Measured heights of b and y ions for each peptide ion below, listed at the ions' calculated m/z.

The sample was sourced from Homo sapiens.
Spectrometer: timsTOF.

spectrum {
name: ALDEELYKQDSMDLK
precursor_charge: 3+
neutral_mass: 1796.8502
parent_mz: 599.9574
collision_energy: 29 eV
m/z              rel. int. [%]    Ion
--------------------------------------------------
260.20           48.2             y2
482.74           62.1             y8^2
593.30           32.5             y5
685.34           100.0            y11^2
708.32           13.9             y6
836.38           39.2             y7
863.91           34.9             y14^2
1127.54          27.7             y9
}

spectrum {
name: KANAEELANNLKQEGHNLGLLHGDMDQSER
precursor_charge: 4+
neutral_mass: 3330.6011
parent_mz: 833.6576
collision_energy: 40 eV
m/z              rel. int. [%]    Ion
--------------------------------------------------
385.22           51.3             b4
469.19           68.2             y8^2
519.25           17.7             y4
537.72           86.7             y9^2
643.30           28.3             b6
650.80           54.0             y11^2
712.88           100.0            b13^2
756.39           56.6             b7
765.32           41.6             y6
861.40           89.4             y15^2
889.92           53.1             y16^2
937.37           46.9             y8
954.44           38.1             y17^2
988.00           52.2             b18^2
1018.47          39.8             y18^2
1074.43          28.3             y9
1082.51          59.3             y19^2
}

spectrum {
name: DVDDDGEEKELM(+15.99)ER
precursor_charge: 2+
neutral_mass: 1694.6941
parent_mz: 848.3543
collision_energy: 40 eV
m/z              rel. int. [%]    Ion
--------------------------------------------------
304.16           82.4             y2
445.16           91.7             b4
451.20           37.6             y3
560.18           29.4             b5
564.28           100.0            y4
693.32           64.7             y5
746.25           57.7             b7
821.42           77.6             y6
950.46           45.9             y7
1481.61          63.5             y12
}

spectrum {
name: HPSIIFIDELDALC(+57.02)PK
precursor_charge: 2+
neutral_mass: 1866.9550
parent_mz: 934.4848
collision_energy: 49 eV
m/z              rel. int. [%]    Ion
--------------------------------------------------
235.12           87.4             b2
322.15           73.7             b3
404.20           69.5             y3
435.24           62.1             b4
517.28           58.9             y4
548.32           88.4             b5
588.32           100.0            y5
695.39           31.6             b6
703.34           44.2             y6
808.47           58.9             b7
816.43           56.8             y7
1052.54          23.2             b9
1060.50          44.2             y9
1173.58          54.7             y10
1280.65          70.5             b11
1320.65          93.7             y11
}

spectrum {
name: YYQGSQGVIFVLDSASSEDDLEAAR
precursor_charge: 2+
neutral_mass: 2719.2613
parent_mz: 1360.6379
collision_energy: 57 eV
m/z              rel. int. [%]    Ion
--------------------------------------------------
883.39           50.0             b8
918.42           37.5             y8
1092.48          100.0            y10
1163.52          24.0             y11
1242.62          60.4             b11
}

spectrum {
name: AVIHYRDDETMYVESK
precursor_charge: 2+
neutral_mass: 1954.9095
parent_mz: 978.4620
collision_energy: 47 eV
m/z              rel. int. [%]    Ion
--------------------------------------------------
363.19           78.6             y3
421.26           70.2             b4
584.32           100.0            b5
625.32           95.2             y5
970.47           56.0             b8
}

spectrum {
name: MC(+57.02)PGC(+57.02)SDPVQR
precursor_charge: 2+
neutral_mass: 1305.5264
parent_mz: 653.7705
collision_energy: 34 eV
m/z              rel. int. [%]    Ion
--------------------------------------------------
292.08           55.0             b2
303.18           43.8             y2
446.15           39.1             b4
499.30           43.8             y4
614.33           11.2             y5
701.36           43.8             y6
808.24           36.1             b7
861.39           37.9             y7
918.41           29.0             y8
1015.46          100.0            y9
}

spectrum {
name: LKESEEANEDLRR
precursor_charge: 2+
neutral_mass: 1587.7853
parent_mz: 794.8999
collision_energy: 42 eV
m/z              rel. int. [%]    Ion
--------------------------------------------------
371.23           100.0            b3
444.30           77.6             y3
559.33           71.3             y4
587.30           39.4             b5
716.35           48.9             b6
787.38           64.9             b7
873.45           63.8             y7
1002.50          11.7             y8
1414.68          22.3             b12
}

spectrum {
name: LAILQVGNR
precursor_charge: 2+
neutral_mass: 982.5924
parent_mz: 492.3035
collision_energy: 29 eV
m/z              rel. int. [%]    Ion
--------------------------------------------------
185.13           4.8              b2
289.16           5.1              y2
298.21           11.8             b3
346.18           19.9             y3
411.30           6.1              b4
445.25           43.6             y4
539.36           2.8              b5
573.31           100.0            y5
638.42           8.5              b6
686.39           90.6             y6
799.48           26.2             y7
870.52           22.2             y8
}

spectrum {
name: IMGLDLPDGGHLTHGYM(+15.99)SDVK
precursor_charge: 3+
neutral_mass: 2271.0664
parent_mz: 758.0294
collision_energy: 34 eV
m/z              rel. int. [%]    Ion
--------------------------------------------------
245.13           40.5             b2
302.15           46.6             b3
415.24           48.3             b4
527.24           45.7             y9^2
595.28           62.9             y5
643.35           95.7             b6
758.34           19.0             y6
815.36           100.0            y7
815.37           63.8             y15^2
871.91           55.2             y16^2
929.43           69.8             y17^2
952.42           42.2             y8
985.97           48.3             y18^2
1014.48          60.4             y19^2
1053.47          20.7             y9
1080.00          48.3             y20^2
1166.55          56.1             y10
}

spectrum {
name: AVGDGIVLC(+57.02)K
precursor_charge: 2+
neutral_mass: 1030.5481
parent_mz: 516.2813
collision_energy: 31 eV
m/z              rel. int. [%]    Ion
--------------------------------------------------
307.14           36.7             y2
343.16           15.8             b4
400.18           8.6              b5
420.23           64.0             y3
513.27           6.4              b6
519.30           16.9             y4
612.34           7.0              b7
632.38           11.5             y5
689.40           39.5             y6
804.43           64.5             y7
861.45           100.0            y8
960.52           12.6             y9
}